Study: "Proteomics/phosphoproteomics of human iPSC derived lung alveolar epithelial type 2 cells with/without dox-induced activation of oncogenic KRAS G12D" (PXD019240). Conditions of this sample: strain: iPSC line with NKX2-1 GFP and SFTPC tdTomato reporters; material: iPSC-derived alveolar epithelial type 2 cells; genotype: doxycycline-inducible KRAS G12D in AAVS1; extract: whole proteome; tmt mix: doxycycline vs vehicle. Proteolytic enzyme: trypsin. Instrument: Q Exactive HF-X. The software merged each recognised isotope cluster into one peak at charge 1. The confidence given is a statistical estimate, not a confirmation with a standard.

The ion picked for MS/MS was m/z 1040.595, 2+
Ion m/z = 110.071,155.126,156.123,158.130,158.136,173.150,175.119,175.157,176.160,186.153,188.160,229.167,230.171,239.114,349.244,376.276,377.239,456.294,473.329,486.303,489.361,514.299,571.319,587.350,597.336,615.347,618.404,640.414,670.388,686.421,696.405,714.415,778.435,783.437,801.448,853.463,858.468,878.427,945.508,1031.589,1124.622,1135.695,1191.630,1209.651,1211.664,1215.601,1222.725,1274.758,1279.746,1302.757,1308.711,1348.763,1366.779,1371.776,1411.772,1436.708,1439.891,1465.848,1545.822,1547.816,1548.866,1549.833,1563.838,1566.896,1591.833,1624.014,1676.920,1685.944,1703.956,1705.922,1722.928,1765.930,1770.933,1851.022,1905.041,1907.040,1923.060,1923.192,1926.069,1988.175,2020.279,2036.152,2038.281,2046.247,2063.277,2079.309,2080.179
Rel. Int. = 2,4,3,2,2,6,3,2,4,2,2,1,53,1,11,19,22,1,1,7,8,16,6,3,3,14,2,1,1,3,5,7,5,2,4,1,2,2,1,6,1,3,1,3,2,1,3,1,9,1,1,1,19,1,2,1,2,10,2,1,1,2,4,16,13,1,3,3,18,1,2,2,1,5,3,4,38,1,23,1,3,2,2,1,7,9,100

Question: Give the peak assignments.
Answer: 110.071 -> immonium H, 230.171 -> whole tag, 239.114 -> HT internal, 349.244 -> a1, 376.276 -> y1, 377.239 -> b1, 486.303 -> a2, 489.361 -> y2, 514.299 -> b2, 587.350 -> a3, 597.336 -> b3-H2O, 615.347 -> b3, 618.404 -> y3, 686.421 -> a4, 696.405 -> b4-H2O, 714.415 -> b4, 778.435 -> y4, 783.437 -> b5-H2O, 801.448 -> b5, 858.468 -> b6, 945.508 -> b7, 1031.589 -> precursor-H2O^2, 1135.695 -> y5, 1222.725 -> y6, 1274.758 -> a8, 1279.746 -> y7, 1302.757 -> b8, 1348.763 -> y8-H2O, 1366.779 -> y8, 1465.848 -> y9, 1563.838 -> a10, 1566.896 -> y10, 1591.833 -> b10, 1685.944 -> y11-H2O, 1703.956 -> y11, 2080.179 -> precursor

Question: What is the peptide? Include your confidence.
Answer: [TMT6plex]-FHTVSGSK[TMT6plex]C[Carbamidomethyl]EIK[TMT6plex] (prob. 0.99)

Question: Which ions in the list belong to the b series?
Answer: b1, b2, b3, b4, b5, b6, b7, b8 and b10.